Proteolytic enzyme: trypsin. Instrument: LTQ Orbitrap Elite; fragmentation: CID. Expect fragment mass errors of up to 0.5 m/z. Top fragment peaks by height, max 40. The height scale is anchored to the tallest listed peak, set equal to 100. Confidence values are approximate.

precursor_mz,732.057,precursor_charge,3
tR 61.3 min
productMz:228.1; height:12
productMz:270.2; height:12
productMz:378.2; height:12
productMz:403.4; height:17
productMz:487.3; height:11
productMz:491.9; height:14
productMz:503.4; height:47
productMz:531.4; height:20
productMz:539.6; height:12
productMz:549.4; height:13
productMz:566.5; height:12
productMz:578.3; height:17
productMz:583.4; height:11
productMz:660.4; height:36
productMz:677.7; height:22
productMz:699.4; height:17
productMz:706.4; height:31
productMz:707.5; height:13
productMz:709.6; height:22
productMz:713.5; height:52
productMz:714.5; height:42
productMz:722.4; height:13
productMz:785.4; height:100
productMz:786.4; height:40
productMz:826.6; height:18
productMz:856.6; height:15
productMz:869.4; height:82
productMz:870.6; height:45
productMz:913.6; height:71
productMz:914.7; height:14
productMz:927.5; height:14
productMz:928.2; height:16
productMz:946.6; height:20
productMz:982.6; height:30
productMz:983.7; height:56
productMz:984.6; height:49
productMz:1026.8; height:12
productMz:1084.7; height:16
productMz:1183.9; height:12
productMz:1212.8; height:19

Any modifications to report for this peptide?
Nope.

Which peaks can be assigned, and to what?
* 228.1 = b2 or b4++
* 491.9 = y8++
* 566.5 = b5-NH3
* 578.3 = y5
* 583.4 = b5
* 699.4 = y18+++
* 706.4 = y6
* 707.5 = y6 13C
* 826.6 = b7
* 869.4 = y7
* 927.5 = y16++
* 982.6 = y8
* 1026.8 = b9
* 1212.8 = b11

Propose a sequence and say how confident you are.
1) VKLNQENLSSVLYKENMGK (confidence 0.99)

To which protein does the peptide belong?
Nebulin (Neb, A0A571BF58), residues 7118 to 7136.

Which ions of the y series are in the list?
y5, y6, y7, y8, y16 and y18.